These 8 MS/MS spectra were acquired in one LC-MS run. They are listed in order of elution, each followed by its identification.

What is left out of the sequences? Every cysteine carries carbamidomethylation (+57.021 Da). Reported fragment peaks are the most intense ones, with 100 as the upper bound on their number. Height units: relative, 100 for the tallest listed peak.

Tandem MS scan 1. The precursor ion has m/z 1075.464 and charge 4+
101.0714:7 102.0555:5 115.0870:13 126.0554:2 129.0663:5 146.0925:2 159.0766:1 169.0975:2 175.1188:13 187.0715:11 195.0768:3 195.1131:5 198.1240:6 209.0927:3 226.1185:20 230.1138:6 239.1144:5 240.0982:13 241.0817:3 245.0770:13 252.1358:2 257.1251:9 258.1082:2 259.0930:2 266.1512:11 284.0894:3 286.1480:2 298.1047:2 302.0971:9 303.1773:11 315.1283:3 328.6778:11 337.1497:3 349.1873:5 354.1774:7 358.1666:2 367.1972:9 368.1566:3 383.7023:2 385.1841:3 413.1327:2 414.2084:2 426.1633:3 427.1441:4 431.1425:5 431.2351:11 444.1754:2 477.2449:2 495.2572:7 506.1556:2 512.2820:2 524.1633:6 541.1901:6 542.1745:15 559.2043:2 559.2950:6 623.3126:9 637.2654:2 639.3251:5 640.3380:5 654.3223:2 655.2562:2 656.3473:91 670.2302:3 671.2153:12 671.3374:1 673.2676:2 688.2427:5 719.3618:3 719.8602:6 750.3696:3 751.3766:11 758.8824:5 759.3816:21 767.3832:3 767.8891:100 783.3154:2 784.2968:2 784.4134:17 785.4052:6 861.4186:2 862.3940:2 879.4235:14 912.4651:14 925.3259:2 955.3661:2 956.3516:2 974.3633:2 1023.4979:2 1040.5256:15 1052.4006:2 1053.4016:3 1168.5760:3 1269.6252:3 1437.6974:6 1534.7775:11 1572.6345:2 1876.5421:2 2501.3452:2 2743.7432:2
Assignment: QEGEDELGDEEEGAGDENGHGEQQPQPPATQQQQPQQQR
Match probability: 90%
Assignments: 101.0714 is a1; 102.0555 is immonium E; 129.0663 is int(GA); 159.0766 is int(EG-CO); 169.0975 is int(PA); 175.1188 is y1; 187.0715 is int(EG); 195.1131 is int(PP); 198.1240 is int(QP-CO); 226.1185 is int(QP); 230.1138 is a2; 240.0982 is b2-H2O; 241.0817 is b2-NH3; 245.0770 is int(ED); 257.1251 is int(QQ); 258.1082 is b2; 259.0930 is int(EE); 266.1512 is int(PPA); 284.0894 is int(GED-H2O); 286.1480 is y2-NH3; 298.1047 is b3-NH3; 302.0971 is int(GED); 303.1773 is y2; 315.1283 is b3; 328.6778 is y5++; 354.1774 is int(QQP); 367.1972 is int(PPAT); 385.1841 is int(QQQ); 414.2084 is y3-NH3; 426.1633 is b4-H2O; 427.1441 is b4-NH3; 431.1425 is int(EGED); 431.2351 is y3; 444.1754 is b4; 495.2572 is int(PPATQ); 541.1901 is b5-H2O; 542.1745 is b5-NH3; 559.2043 is b5; 559.2950 is y4; 623.3126 is int(PPATQQ); 639.3251 is y5-NH3; 654.3223 is int(PATQQQ); 656.3473 is y5; 670.2302 is b6-H2O; 671.2153 is b6-NH3; 688.2427 is b6; 719.3618 is y12++; 758.8824 is y13-H2O++; 759.3816 is y13-NH3++; 767.3832 is y6-NH3; 767.8891 is y13++; 783.3154 is b7-H2O; 784.2968 is b7-NH3; 784.4134 is y6; 912.4651 is y7; 955.3661 is b9-H2O; 956.3516 is b9-NH3; 1023.4979 is y8-NH3; 1040.5256 is y8; 1168.5760 is y9; 1269.6252 is y10; 1534.7775 is y13

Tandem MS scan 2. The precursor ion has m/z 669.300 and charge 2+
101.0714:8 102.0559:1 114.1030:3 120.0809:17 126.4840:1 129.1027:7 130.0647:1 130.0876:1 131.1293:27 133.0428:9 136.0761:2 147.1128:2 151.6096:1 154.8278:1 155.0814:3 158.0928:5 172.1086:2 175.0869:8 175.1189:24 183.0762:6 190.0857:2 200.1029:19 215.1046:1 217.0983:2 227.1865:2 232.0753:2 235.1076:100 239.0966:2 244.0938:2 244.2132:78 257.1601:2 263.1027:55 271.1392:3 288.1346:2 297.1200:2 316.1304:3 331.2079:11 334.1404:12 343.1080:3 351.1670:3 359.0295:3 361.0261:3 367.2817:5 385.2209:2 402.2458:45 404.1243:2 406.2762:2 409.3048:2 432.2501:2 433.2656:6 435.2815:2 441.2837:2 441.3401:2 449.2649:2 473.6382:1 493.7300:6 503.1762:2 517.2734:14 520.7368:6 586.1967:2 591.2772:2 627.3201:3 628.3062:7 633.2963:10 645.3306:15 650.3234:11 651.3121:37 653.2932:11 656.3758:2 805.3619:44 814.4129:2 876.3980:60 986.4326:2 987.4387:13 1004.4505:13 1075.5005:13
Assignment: DFAQACQDAGVR
Match probability: 99%
Assignments: 101.0714 is immonium Q; 120.0809 is immonium F; 133.0428 is immonium C(cam); 158.0928 is y1-NH3; 172.1086 is int(AQ-CO); 175.1189 is y1; 200.1029 is int(AQ); 232.0753 is int(AC); 235.1076 is a2; 244.0938 is int(QD); 257.1601 is y2-NH3; 263.1027 is b2; 271.1392 is int(AQA); 316.1304 is b3-H2O; 331.2079 is y3; 334.1404 is b3; 385.2209 is y4-NH3; 402.2458 is y4; 404.1243 is int(CQD); 493.7300 is y9-H2O++; 517.2734 is y5; 627.3201 is y6-H2O; 628.3062 is y6-NH3; 645.3306 is y6; 805.3619 is y7; 876.3980 is y8; 987.4387 is y9-NH3; 1004.4505 is y9; 1075.5005 is y10

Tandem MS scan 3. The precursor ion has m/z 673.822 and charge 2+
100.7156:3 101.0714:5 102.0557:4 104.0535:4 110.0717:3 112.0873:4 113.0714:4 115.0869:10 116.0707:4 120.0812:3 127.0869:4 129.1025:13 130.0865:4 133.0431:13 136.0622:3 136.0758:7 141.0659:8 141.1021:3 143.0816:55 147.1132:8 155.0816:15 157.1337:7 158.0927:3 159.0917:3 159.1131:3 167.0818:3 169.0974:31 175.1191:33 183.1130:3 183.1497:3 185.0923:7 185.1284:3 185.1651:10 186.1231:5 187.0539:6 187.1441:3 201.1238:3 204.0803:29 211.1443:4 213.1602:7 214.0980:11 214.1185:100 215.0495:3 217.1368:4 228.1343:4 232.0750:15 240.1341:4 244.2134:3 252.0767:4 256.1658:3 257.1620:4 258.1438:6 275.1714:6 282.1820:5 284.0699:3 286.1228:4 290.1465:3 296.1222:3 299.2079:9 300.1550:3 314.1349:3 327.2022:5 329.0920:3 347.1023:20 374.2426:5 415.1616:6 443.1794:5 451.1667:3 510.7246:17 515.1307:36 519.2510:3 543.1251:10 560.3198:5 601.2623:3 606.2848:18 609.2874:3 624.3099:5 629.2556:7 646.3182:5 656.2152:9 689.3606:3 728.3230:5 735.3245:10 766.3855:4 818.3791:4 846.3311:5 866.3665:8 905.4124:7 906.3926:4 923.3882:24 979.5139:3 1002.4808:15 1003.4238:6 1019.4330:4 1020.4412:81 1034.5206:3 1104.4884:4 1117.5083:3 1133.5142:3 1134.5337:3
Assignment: AAALPGMESTQDR
Match probability: 99%
Assignments: 101.0714 is immonium Q; 102.0557 is immonium E; 104.0535 is immonium M; 112.0873 is immonium R-NH3; 115.0869 is a2; 127.0869 is int(PG-CO); 143.0816 is b2; 155.0816 is int(PG); 157.1337 is int(AL-CO); 158.0927 is y1-NH3; 175.1191 is y1; 183.1497 is int(LP-CO); 185.1284 is int(AL); 186.1231 is a3; 211.1443 is int(LP); 214.1185 is b3; 256.1658 is int(AAL); 282.1820 is int(ALP); 286.1228 is int(PGM); 290.1465 is y2; 299.2079 is a4; 327.2022 is b4; 415.1616 is int(PGME); 510.7246 is y9++; 519.2510 is y4; 606.2848 is y5; 735.3245 is y6; 866.3665 is y7; 923.3882 is y8; 1003.4238 is y9-NH3; 1020.4412 is y9

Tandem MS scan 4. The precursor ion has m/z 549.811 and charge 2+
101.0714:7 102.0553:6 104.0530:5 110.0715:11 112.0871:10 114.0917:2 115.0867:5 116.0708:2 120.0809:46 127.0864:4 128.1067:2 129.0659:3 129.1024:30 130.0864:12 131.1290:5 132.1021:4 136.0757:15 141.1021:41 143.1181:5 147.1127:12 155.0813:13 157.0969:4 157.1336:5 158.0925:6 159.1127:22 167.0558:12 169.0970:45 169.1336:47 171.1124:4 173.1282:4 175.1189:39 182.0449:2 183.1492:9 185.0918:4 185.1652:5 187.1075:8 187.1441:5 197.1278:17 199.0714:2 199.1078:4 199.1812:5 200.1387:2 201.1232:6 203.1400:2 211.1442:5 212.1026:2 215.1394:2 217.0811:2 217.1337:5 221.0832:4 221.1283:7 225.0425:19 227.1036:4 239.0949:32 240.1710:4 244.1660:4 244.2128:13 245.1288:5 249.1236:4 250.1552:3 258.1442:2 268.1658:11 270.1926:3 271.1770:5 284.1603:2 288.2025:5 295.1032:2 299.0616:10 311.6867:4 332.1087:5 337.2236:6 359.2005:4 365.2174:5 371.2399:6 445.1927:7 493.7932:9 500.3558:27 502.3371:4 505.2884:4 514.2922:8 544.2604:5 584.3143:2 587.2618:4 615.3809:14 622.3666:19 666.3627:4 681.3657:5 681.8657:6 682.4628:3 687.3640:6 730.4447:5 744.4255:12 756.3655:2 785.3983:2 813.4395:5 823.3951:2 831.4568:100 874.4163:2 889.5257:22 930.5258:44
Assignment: APVSEDLVIR
Match probability: 99%
Assignments: 102.0553 is immonium E; 112.0871 is immonium R-NH3; 141.1021 is a2; 158.0925 is y1-NH3; 169.0970 is b2; 175.1189 is y1; 240.1710 is a3; 250.1552 is b3-H2O; 268.1658 is b3; 270.1926 is y2-H2O; 271.1770 is y2-NH3; 284.1603 is int(PVS); 288.2025 is y2; 332.1087 is int(SED); 445.1927 is int(SEDL); 500.3558 is y4; 505.2884 is y9-H2O++; 514.2922 is y9++; 615.3809 is y5; 744.4255 is y6; 813.4395 is y7-H2O; 831.4568 is y7; 930.5258 is y8

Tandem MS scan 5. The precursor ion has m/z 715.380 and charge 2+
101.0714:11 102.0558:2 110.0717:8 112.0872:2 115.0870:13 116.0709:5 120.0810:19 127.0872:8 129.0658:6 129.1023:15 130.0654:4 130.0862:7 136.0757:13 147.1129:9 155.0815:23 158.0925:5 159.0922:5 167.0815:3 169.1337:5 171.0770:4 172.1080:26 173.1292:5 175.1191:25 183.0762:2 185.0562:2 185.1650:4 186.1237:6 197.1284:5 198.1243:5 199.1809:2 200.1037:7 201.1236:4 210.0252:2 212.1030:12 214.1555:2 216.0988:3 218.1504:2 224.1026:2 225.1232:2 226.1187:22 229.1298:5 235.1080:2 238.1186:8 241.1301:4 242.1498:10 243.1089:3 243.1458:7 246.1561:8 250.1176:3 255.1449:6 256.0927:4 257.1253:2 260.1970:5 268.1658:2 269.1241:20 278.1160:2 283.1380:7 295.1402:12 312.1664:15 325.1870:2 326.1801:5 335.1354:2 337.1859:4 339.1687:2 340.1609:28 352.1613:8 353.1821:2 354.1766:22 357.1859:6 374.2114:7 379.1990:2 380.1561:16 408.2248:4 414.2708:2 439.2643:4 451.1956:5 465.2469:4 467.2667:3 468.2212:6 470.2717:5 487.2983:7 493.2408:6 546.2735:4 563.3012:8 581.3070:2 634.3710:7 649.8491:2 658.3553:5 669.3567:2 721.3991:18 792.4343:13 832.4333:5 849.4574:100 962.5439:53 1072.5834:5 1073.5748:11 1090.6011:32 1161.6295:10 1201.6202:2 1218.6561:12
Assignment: GGPGAQLGASFLQAR
Match probability: 99%
Assignments: 101.0714 is immonium Q; 112.0872 is immonium R-NH3; 120.0810 is immonium F; 127.0872 is int(GP-CO); 129.0658 is int(GA); 155.0815 is int(GP); 158.0925 is y1-NH3; 172.1080 is int(AQ-CO); 175.1191 is y1; 200.1037 is int(AQ); 212.1030 is b3; 214.1555 is int(QL-CO); 216.0988 is int(GAS); 226.1187 is int(PGA); 229.1298 is y2-NH3; 235.1080 is int(SF); 241.1301 is a4; 242.1498 is int(QL); 246.1561 is y2; 257.1253 is int(GAQ); 269.1241 is b4; 283.1380 is int(GPGA); 312.1664 is a5; 340.1609 is b5; 354.1766 is int(PGAQ); 357.1859 is y3-NH3; 374.2114 is y3; 451.1956 is b6-NH3; 468.2212 is b6; 470.2717 is y4-NH3; 487.2983 is y4; 563.3012 is b7-H2O; 581.3070 is b7; 634.3710 is y5; 649.8491 is y13-NH3++; 658.3553 is y13++; 721.3991 is y6; 792.4343 is y7; 832.4333 is y8-NH3; 849.4574 is y8; 962.5439 is y9; 1072.5834 is y10-H2O; 1073.5748 is y10-NH3; 1090.6011 is y10; 1161.6295 is y11; 1201.6202 is y12-NH3; 1218.6561 is y12

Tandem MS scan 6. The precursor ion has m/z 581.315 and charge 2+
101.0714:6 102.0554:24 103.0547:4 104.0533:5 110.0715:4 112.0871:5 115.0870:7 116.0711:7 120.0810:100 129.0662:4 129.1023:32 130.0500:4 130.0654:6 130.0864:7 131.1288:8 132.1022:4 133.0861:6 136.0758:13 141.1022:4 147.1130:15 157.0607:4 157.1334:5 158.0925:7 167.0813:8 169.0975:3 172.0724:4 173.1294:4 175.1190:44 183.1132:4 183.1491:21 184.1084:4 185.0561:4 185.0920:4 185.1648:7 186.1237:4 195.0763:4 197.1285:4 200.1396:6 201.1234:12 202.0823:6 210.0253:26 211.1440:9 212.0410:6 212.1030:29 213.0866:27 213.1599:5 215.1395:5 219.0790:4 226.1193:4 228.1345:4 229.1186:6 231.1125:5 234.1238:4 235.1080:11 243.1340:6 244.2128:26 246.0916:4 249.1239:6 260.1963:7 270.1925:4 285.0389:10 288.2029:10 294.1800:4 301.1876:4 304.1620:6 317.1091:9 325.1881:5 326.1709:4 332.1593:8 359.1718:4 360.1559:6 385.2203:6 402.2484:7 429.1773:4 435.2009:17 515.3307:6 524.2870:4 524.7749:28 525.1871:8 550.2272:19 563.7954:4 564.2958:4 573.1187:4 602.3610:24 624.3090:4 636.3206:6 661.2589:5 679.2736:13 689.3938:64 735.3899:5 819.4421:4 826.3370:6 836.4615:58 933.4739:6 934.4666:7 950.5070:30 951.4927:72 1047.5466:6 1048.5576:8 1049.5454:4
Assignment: LPN(+0.98)FSSLNLR
Match probability: 99%
Assignments: 112.0871 is immonium R-NH3; 120.0810 is immonium F; 158.0925 is y1-NH3; 173.1294 is int(SL-CO); 175.1190 is y1; 183.1132 is int(SL-H2O); 183.1491 is a2; 185.0920 is int(PN(+0.98)-CO); 200.1396 is int(LN-CO); 201.1234 is int(SL); 211.1440 is b2; 213.0866 is int(PN(+0.98)); 228.1345 is int(LN); 235.1080 is int(FS); 270.1925 is y2-H2O; 288.2029 is y2; 326.1709 is b3; 360.1559 is int(PN(+0.98)F); 385.2203 is y3-NH3; 402.2484 is y3; 515.3307 is y4; 524.7749 is y9++; 602.3610 is y5; 689.3938 is y6; 819.4421 is y7-NH3; 836.4615 is y7; 933.4739 is y8-H2O; 934.4666 is y8-NH3; 951.4927 is y8

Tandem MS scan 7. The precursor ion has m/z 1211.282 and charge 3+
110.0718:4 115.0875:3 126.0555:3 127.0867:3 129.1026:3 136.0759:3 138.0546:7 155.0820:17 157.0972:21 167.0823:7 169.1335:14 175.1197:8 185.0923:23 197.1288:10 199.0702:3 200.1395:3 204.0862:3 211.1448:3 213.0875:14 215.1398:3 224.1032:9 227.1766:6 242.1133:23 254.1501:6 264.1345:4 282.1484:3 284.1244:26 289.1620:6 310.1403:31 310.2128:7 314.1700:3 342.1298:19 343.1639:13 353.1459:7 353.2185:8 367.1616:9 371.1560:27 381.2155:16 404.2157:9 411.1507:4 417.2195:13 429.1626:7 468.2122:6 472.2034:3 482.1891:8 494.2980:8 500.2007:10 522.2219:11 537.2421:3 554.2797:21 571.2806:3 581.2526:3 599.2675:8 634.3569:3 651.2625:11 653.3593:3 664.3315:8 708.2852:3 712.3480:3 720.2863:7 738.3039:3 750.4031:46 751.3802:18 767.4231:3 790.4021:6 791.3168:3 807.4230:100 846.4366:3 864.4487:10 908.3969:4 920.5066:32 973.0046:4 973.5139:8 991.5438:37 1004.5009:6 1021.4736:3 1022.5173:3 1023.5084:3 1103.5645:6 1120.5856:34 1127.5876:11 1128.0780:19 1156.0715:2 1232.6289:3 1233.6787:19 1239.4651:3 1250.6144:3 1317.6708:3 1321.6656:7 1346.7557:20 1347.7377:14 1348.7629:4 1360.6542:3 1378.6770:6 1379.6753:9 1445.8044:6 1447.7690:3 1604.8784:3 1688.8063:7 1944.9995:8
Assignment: SPGEPSPVLGTVEAGPPDPDESAVLLEAIGPVHQNR
Match probability: 99%
Assignments: 110.0718 is immonium H; 127.0867 is int(PG-CO); 155.0820 is int(PG); 157.0972 is a2; 167.0823 is b2-H2O; 169.1335 is int(PV-CO); 175.1197 is y1; 185.0923 is b2; 197.1288 is int(PV); 213.0875 is int(PD); 224.1032 is b3-H2O; 227.1766 is int(LL); 242.1133 is b3; 254.1501 is int(GPV); 284.1244 is int(PGE); 289.1620 is y2; 310.1403 is int(PPD); 310.2128 is int(PVL); 314.1700 is int(LEA); 342.1298 is int(PDE); 343.1639 is a4; 353.1459 is b4-H2O; 367.1616 is int(GPPD); 371.1560 is b4; 381.2155 is int(PSPV); 404.2157 is y7++; 417.2195 is y3; 429.1626 is int(PDES); 468.2122 is b5; 494.2980 is int(PSPVL); 500.2007 is int(PDESA); 522.2219 is int(PPDPD); 554.2797 is y4; 599.2675 is int(PDESAV); 651.2625 is int(PPDPDE); 750.4031 is y6; 790.4021 is y7-NH3; 807.4230 is y7; 846.4366 is b9-H2O; 864.4487 is b9; 920.5066 is y8; 973.0046 is y18++; 973.5139 is y18++ isotope; 991.5438 is y9; 1004.5009 is b11-H2O; 1022.5173 is b11; 1103.5645 is b12-H2O; 1120.5856 is y10; 1127.5876 is y21++; 1156.0715 is y22++; 1232.6289 is b13-H2O; 1233.6787 is y11; 1250.6144 is b13; 1321.6656 is b14; 1346.7557 is y12; 1378.6770 is b15; 1379.6753 is b15 isotope; 1445.8044 is y13; 1944.9995 is y18

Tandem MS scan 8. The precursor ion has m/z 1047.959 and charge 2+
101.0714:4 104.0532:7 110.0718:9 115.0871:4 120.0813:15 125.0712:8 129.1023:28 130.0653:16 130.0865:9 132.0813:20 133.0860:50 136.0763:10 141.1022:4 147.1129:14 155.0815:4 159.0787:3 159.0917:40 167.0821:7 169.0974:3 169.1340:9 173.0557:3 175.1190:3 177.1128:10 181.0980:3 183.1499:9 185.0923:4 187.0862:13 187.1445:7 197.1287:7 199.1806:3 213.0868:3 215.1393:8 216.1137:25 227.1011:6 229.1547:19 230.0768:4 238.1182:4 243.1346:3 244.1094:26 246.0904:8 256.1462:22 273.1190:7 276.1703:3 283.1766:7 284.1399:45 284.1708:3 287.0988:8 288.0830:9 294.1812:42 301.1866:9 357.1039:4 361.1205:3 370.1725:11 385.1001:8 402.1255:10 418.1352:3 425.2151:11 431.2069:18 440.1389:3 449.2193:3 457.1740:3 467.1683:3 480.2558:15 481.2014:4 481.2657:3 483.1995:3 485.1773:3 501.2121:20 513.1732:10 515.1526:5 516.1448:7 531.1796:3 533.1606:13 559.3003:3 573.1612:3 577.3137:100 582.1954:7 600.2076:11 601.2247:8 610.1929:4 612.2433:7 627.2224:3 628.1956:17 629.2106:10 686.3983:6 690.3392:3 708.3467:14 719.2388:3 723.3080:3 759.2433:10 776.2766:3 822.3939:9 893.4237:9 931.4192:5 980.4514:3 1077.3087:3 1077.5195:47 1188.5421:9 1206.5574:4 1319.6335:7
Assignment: GWN(+0.98)GDNMLEPSANMPWFK
Match probability: 98%
Assignments: 104.0532 is immonium M; 120.0813 is immonium F; 129.1023 is y1-H2O; 130.0865 is y1-NH3; 147.1129 is y1; 159.0917 is immonium W; 167.0821 is int(PS-H2O); 173.0557 is int(N(+0.98)G); 185.0923 is int(PS); 215.1393 is int(LE-CO); 216.1137 is a2; 227.1011 is int(EP); 230.0768 is int(DN); 243.1346 is int(LE); 244.1094 is b2; 246.0904 is int(NM); 273.1190 is int(SAN); 276.1703 is y2-H2O; 284.1399 is int(PW); 287.0988 is int(GDN); 288.0830 is int(N(+0.98)GD); 294.1812 is y2; 370.1725 is int(PSAN); 402.1255 is int(N(+0.98)GDN); 418.1352 is int(GDNM); 431.2069 is int(PWF); 480.2558 is y3; 501.2121 is int(PSANM); 513.1732 is b5-H2O; 531.1796 is b5; 559.3003 is y4-H2O; 577.3137 is y4; 627.2224 is b6-H2O; 628.1956 is b6-NH3; 708.3467 is y5; 759.2433 is b7-NH3; 776.2766 is b7; 822.3939 is y6; 893.4237 is y7; 980.4514 is y8; 1077.5195 is y9; 1188.5421 is y10-H2O; 1206.5574 is y10; 1319.6335 is y11

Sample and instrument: Sample from Homo sapiens. The sample: material: primary macrophages; treatment: uninfected; time: 6 h; extract: phosphopeptide enrichment (iron affinity); method: Q Exactive positive DDA top10 HCD, 110 min gradient. Fragmentation by HCD.